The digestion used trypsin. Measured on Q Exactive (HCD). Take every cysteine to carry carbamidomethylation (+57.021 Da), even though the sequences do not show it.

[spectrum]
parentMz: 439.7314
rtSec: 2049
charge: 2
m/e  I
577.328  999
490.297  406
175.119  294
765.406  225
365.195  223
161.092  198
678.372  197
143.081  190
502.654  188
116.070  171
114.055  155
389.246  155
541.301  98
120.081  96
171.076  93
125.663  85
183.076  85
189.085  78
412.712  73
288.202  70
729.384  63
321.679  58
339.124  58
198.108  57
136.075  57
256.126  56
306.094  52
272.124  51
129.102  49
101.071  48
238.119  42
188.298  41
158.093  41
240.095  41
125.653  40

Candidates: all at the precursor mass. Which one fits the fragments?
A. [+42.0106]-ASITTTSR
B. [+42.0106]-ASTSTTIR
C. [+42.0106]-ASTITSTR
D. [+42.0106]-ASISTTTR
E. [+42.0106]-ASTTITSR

Candidate B, [+42.0106]-ASTSTTIR.

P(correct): 0.99
Fragment matches: b1 114.055 | y1-NH3 158.093 | int ST-CO 161.092 | int ST-H2O 171.076 | y1 175.119 | b2-H2O 183.076 | int ST 189.085 | y2 288.202 | y3 389.246 | y4 490.297 | y5 577.328 | y6 678.372 | y7 765.406